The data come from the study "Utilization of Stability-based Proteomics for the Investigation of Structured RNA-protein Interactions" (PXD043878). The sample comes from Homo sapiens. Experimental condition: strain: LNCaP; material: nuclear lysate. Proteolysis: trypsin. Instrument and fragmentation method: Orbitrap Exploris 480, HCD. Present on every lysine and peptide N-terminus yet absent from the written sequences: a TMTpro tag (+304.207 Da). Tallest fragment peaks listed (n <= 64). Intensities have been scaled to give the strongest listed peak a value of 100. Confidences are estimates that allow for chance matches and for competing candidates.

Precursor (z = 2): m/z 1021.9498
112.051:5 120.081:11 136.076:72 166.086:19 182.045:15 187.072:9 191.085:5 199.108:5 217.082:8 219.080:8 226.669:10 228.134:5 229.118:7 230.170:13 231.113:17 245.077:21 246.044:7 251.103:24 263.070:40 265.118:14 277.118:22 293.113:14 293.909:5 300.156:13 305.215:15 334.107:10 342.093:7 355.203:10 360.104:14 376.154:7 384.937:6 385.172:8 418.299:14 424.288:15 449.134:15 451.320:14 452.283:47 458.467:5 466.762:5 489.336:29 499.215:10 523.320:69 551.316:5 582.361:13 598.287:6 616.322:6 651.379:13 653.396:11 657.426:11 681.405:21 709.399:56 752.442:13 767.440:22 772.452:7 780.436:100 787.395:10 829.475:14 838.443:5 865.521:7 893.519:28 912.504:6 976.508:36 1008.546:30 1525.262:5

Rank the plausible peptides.
#1 FAWAIDM(+15.99)ADEDYEF: high, 99%

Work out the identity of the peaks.
m/z 166.086: y1 +F
m/z 452.283: b1 +F
m/z 523.320: b2 +A
m/z 709.399: b3 +W
m/z 780.436: b4 +A
m/z 893.519: b5 +I
m/z 1008.546: b6 +D
m/z 277.118: y2-H2O
m/z 424.288: a1
m/z 681.405: a3
m/z 752.442: a4
m/z 865.521: a5
m/z 187.072: int(AD)
m/z 191.085: int(M(+15.99)A-CO)
m/z 217.082: int(DE-CO)
m/z 219.080: int(M(+15.99)A)
m/z 229.118: int(ID)
m/z 245.077: int(DE)
m/z 263.070: int(DM(+15.99))
m/z 265.118: int(YE-CO)
m/z 293.113: int(YE)
m/z 300.156: int(AID)
m/z 334.107: int(DM(+15.99)A)
m/z 342.093: int(DED-H2O)
m/z 360.104: int(DED)
m/z 376.154: int(IDM(+15.99))
m/z 449.134: int(DM(+15.99)AD)
m/z 120.081: imm F
m/z 136.076: imm Y
m/z 305.215: cleaved tag

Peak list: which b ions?
b1, b2, b3, b4, b5 and b6.

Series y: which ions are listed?
y1.

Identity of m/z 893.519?
For m/z 893.519, the assignment is b5: the first 5 residues (FAWAI), charge 1+.

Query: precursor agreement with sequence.
-4.4 ppm, based on a calculated m/z of 1021.9543.